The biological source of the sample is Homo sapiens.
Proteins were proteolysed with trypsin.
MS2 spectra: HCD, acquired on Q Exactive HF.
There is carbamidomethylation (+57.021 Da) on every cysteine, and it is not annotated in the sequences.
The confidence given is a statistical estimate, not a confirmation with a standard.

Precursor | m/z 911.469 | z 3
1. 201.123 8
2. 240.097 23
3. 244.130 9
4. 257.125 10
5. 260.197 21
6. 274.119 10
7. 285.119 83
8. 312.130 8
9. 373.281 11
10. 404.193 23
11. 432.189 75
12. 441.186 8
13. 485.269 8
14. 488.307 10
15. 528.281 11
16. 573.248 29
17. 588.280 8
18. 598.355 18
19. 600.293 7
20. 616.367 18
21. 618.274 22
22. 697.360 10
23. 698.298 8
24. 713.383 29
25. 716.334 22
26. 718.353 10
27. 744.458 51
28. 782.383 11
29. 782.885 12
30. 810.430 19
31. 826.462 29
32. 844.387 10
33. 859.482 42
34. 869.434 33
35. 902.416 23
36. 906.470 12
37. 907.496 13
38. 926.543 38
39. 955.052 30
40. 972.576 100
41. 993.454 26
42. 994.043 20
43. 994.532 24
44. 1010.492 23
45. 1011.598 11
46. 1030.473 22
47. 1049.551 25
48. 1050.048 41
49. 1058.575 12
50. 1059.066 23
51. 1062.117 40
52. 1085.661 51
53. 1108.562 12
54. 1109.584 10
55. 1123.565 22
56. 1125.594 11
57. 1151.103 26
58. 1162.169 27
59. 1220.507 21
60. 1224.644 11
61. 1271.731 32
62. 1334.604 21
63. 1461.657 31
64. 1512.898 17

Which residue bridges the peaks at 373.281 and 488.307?
It works out to 115.026, which fits aspartate (D) (residue mass 115.027).

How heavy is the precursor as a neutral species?
Result 2731.385 Da; calc: (m/z − 1.00728) × 3.

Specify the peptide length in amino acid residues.
22 residues in total.

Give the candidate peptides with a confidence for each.
[Acetyl]-AGNFWQSSHYLQWILDKQDLLK
Assignment confidence: very high, 99%

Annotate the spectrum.
internal DK 244.130 | a3 257.125 | y2 260.197 | b3 285.119 | internal SSH 312.130 | y3 373.281 | a4 404.193 | b4 432.189 | internal LDKQ 485.269 | y4 488.307 | internal WILD 528.281 | y5-H2O 598.355 | y5 616.367 | b5 618.274 | y6 744.458 | y7 859.482 | y8 972.576 | y16++ 994.043 | y17-NH3++ 1049.551 | y17-NH3++ isotope 1050.048 | y9 1085.661 | y18++ 1151.103 | b10 1220.507 | y19++ 1224.644 | y10 1271.731 | b12 1461.657 | y12 1512.898